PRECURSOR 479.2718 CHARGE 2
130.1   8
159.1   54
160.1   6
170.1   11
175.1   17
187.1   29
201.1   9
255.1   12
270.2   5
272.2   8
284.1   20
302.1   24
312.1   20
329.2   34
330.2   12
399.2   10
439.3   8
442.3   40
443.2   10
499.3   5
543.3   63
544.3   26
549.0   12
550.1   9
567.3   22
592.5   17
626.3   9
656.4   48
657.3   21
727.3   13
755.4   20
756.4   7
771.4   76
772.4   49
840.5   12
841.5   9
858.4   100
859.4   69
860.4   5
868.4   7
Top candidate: VSDLTLGPR
Certainty: almost certain, 99%
Modified residues: none
Precursor error: -0.1 ppm
Explained intensity: 82%
Backbone bonds with an ion: 8 of 8
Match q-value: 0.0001
Protein: Zona pellucida sperm-binding protein 3 (LOC108703555, A0A8J0U2G9)
Location: 98-106
Measured neutral mass: 956.529 Da
Order taken from the database: none
Explained peaks:
858.4,y(8)+
771.4,y(7)+
859.4,y(8)+ M+1
543.3,y(5)+
159.1,a(2)+
772.4,y(7)+ M+1
656.4,y(6)+
442.3,y(4)+
329.2,y(3)+
187.1,b(2)+
544.3,y(5)+ M+1
302.1,b(3)+
657.3,y(6)+ M+1
312.1,y(3)-NH3+
755.4,a(8)+
284.1,b(3)-H2O+
175.1,y(1)+
255.1,y(2)-NH3+
840.5,y(8)-H2O+
170.1,b(2)-NH3+
443.2,y(4)+ M+1
272.2,y(2)+
499.3,b(5)-NH3+

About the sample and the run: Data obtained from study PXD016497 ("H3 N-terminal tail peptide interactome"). The origin of the sample is Xenopus laevis. Sample conditions: material: egg extract; extract: biotinylated H3.3 N-terminal tail peptide pull-down, streptavidin beads. The protein sample was treated with trypsin for digestion. MS2 spectra: HCD, acquired on Orbitrap Fusion. Fragments were measured at unit resolution, so match them within 0.5 m/z.